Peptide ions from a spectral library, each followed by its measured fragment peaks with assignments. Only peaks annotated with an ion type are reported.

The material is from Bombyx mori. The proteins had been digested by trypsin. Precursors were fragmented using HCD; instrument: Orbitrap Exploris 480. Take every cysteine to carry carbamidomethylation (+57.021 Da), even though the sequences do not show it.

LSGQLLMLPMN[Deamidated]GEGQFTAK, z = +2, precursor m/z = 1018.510
186.09 = 7.5 <int GQ>,
201.12 = 9.3 <b2>,
227.18 = 9.7 <int LL>,
273.12 = 17.8 <int SGQ>,
299.17 = 7.1 <int GQL>,
358.21 = 12.9 <int LLM>,
368.19 = 7.4 <b4-H2O>,
386.20 = 28.3 <b4>,
466.27 = 6.7 <y4>,
471.30 = 13.0 <int LLML>,
481.28 = 8.2 <b5-H2O>,
482.27 = 7.5 <b5-NH3>,
499.29 = 22.5 <b5>,
651.35 = 12.2 <y6>,
725.41 = 6.5 <b7-H2O>,
743.42 = 14.6 <b7>,
837.41 = 38.3 <y8>,
952.44 = 32.4 <y9>,
1083.48 = 6.0 <y10>,
1162.52 = 11.0 <y11-H2O>,
1180.53 = 100.0 <y11>,
1293.62 = 22.6 <y12>,
1424.67 = 16.9 <y13>,
1537.74 = 8.7 <y14>
Probability: 0.99

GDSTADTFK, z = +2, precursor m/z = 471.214
120.08 = 25.9 <F immonium>,
129.10 = 54.8 <y1-H2O>,
130.09 = 29.1 <y1-NH3>,
145.06 = 53.5 <a2>,
147.11 = 55.9 <y1>,
173.06 = 64.0 <b2>,
294.18 = 38.1 <y2>,
395.23 = 38.2 <y3>,
510.26 = 36.2 <y4>,
581.29 = 100.0 <y5>,
682.34 = 45.5 <y6>,
769.37 = 56.2 <y7>
Probability: 0.99

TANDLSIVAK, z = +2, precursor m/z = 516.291
129.10 = 18.5 <y1-H2O>,
130.09 = 13.1 <y1-NH3>,
145.10 = 100.0 <a2>,
147.11 = 22.8 <y1>,
173.09 = 35.1 <b2>,
201.12 = 8.0 <y2-NH3>,
218.15 = 17.8 <y2>,
317.22 = 17.9 <y3>,
343.16 = 7.8 <int NDL>,
430.19 = 7.8 <int NDLS>,
430.30 = 5.5 <y4>,
630.42 = 11.3 <y6>,
745.45 = 12.0 <y7>,
859.49 = 25.9 <y8>
Probability: 0.99